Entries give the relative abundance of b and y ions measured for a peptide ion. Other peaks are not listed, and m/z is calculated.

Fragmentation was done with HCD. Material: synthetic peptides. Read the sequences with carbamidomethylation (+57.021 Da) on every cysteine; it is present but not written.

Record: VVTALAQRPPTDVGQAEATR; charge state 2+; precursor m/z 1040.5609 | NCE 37
175.119 24 y(1)
199.144 17 b(2)
300.192 9 b(3)
347.204 22 y(3)
371.229 11 b(4)
484.313 11 b(5)
555.350 8 b(6)
621.310 11 y(12) 2+
699.360 6 y(13) 2+
732.363 6 y(7)
831.432 100 y(8)
839.510 33 b(8)
946.459 5 y(9)
1144.559 8 y(11)
1241.612 88 y(12)
1249.690 72 b(12)
1405.780 9 b(14)
1733.918 8 b(17)

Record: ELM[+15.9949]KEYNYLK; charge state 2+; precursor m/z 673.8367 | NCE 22
147.113 56 y(1)
243.134 8 b(2)
260.197 28 y(2)
390.169 19 b(3)
423.260 11 y(3)
537.303 15 y(4)
544.242 18 b(8) 2+
552.773 100 y(8) 2+
600.784 14 b(9) 2+
609.315 56 y(9) 2+
647.307 11 b(5)
700.366 35 y(5)
810.370 5 b(6)
829.409 45 y(6)
924.413 7 b(7)
957.504 46 y(7)
1087.476 25 b(8)
1104.539 15 y(8)
1200.561 28 b(9)

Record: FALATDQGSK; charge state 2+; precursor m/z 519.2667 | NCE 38
147.113 88 y(1)
219.113 100 b(2)
234.145 18 y(2)
291.166 27 y(3)
318.153 6 y(6) 2+
332.197 15 b(3)
410.214 8 y(8) 2+
419.225 36 y(4)
534.252 20 y(5)
635.299 66 y(6)
706.337 81 y(7)
819.421 58 y(8)
890.458 25 y(9)

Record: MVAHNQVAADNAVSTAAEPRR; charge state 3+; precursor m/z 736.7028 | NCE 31
175.119 14 y(1)
214.640 19 y(3) 2+
231.116 12 b(2)
428.273 15 y(3)
439.212 14 b(4)
553.255 12 b(5)
576.267 6 b(11) 2+
586.313 30 y(11) 2+
611.785 8 b(12) 2+
643.826 5 y(12) 2+
661.320 4 b(13) 2+
679.345 12 y(13) 2+
681.314 7 b(6)
699.390 4 y(6)
714.863 48 y(14) 2+
764.397 31 y(15) 2+
780.382 13 b(7)
800.437 3 y(7)
828.427 38 y(16) 2+
851.419 3 b(8)
885.448 100 y(17) 2+
887.469 12 y(8)
953.978 18 y(18) 2+
989.496 35 y(19) 2+
1037.483 6 b(10)

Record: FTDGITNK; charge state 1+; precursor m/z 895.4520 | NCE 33
147.113 14 y(1)
249.123 18 b(2)
261.156 36 y(2)
362.203 100 y(3)
364.150 10 b(3)
421.172 47 b(4)
475.287 9 y(4)
532.309 49 y(5)
534.256 13 b(5)
635.304 11 b(6)
647.336 22 y(6)
748.384 10 y(7)
749.346 3 b(7)